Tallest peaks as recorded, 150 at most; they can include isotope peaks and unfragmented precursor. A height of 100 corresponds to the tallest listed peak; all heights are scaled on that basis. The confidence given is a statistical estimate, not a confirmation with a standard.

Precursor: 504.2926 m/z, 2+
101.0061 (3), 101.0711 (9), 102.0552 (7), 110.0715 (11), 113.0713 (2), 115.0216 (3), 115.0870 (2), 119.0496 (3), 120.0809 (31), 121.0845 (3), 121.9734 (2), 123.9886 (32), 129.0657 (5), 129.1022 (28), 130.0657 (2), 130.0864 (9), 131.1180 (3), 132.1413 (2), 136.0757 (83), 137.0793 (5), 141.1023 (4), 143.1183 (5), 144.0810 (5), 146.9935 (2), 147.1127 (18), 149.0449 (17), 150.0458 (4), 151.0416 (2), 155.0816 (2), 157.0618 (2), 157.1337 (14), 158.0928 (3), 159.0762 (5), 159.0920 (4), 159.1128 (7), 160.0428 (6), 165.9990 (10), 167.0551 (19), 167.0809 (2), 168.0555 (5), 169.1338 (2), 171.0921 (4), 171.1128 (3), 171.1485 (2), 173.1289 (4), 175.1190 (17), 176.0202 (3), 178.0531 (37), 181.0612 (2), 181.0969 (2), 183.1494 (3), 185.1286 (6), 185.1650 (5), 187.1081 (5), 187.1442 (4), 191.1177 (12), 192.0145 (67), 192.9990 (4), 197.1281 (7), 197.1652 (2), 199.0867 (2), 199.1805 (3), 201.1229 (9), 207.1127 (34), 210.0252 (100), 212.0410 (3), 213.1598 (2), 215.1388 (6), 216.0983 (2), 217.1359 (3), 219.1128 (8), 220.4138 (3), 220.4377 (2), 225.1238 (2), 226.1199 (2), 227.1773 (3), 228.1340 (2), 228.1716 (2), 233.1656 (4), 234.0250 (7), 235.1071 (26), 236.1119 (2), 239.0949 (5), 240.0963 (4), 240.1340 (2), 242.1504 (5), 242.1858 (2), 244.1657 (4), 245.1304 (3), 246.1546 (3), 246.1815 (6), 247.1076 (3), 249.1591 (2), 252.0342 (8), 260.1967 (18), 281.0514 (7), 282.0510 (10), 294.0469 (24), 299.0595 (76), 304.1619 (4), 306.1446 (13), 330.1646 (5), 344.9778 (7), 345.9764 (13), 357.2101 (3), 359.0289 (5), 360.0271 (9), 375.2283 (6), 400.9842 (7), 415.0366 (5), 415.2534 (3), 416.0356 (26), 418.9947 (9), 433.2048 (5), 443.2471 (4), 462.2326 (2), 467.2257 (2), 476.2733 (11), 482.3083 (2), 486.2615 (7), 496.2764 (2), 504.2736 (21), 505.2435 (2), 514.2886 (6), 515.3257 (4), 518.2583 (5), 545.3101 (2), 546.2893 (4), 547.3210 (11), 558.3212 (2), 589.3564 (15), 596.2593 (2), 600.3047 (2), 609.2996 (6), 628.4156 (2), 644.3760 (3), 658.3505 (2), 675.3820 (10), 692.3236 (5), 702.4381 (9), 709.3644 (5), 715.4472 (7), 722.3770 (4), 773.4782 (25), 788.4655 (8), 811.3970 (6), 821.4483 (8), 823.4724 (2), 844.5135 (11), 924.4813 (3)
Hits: {"YAAIITDIK": "99%"}
PTMs: none | Formula: C47H78N10O14 | Calculated monoisotopic mass: 1006.5699 Da | Precursor error: +0.7 ppm | Share of listed intensity explained: 25% | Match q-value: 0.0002 | Neutral mass: 1006.571 Da | Residues whose order the peaks leave open: none
Marked peaks:
y1	147.1127
y2	260.1967
y3	375.2283
y4	476.2733
y5	589.3564
y6	702.4381
y7	773.4782
y8	844.5135
b2	235.1071
b3	306.1446
y1-18	129.1022
y1-17	130.0864
y2-18	242.1858
y3-18	357.2101
a2	207.1127
int(ITD)	330.1646
int(IITD)	443.2471
imm(Y)	136.0757
imm(Y) isotope	137.0793
b2 isotope	236.1119

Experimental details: Digestion protease: trypsin. Fragment m/z values are singly charged equivalents where a charge could be assigned, and as recorded otherwise.